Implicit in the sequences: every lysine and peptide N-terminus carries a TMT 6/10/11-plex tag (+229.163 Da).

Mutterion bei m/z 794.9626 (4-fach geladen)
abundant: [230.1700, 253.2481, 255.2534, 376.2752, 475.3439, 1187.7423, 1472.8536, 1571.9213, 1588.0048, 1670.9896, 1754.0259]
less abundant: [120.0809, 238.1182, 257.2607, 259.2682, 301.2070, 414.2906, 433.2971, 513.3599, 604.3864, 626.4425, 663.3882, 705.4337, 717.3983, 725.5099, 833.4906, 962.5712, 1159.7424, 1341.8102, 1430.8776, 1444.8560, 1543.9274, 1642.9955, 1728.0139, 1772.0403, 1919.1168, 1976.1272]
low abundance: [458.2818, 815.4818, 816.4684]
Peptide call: VETGTIKPGMVVTFGPTGLQTEVK
Reliability: 0.99
Other possibilities: nothing close
Modifications: only the fixed ones; Calculated mass: 3175.8135 Da; Share of listed intensity explained: 65%; Cleavages seen: 15 of 23; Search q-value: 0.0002; Order not shown by the fragments: V1-E2, T3-T5, I6-K7, P8-G9, P16-L19
Peak assignments:
y1	376.28
y2	475.34
y3	604.39
y4	705.43
y5	833.49
b2	458.28
b5	717.40
b7	1187.74
b9	1341.81
b10	1472.85
b11	1571.92
b12	1670.99
b13	1772.04
b14	1919.12
b15	1976.13
y5-H2O	815.48
y5-NH3	816.47
b13-H2O	1754.03
a7	1159.74
a10	1444.86
a11	1543.93
a12	1643.00
immonium F	120.08
intact tag	230.17
Further peaks fit a co-eluting peptide: AIVIVTVTEGK [z=2] - b2 414.29, y2 433.30, b3 513.36, b4 626.44, y4 663.39, b5 725.51, y7 962.57

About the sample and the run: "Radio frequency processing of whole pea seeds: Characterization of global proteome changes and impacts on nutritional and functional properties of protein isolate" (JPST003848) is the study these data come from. Sampled organism(s): Lathyrus oleraceus subsp. oleraceus. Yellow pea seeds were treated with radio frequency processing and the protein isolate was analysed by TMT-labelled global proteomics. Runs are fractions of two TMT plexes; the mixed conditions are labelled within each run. Experimental condition: material: seed protein isolate. Proteins were cut into peptides with trypsin. The experiment used Q Exactive as its mass spectrometer.